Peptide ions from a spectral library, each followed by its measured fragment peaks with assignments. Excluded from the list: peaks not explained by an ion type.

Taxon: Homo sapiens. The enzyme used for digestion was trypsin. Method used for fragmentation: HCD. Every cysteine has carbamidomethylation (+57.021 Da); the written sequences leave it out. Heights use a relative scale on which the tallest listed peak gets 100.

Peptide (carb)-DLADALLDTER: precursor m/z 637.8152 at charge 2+
(185.128 7%) <internal-LA>
(201.123 14%) <internal-LD-CO>
(229.117 12%) <internal-LD>
(244.129 10%) <a2>
(272.123 86%) <b2>
(300.154 31%) <internal-LAD>
(304.158 6%) <y2>
(325.151 11%) <b3-H2O>
(343.161 29%) <b3>
(371.192 10%) <internal-LADA>
(405.209 32%) <y3>
(458.187 40%) <b4>
(520.235 49%) <y4>
(529.224 42%) <b5>
(633.318 81%) <y5>
(642.308 8%) <b6>
(746.402 64%) <y6>
(817.439 55%) <y7>
(914.456 8%) <y8-H2O>
(915.443 7%) <y8-NH3>
(932.466 100%) <y8>
(1003.503 50%) <y9>
Confidence: almost certain, 99%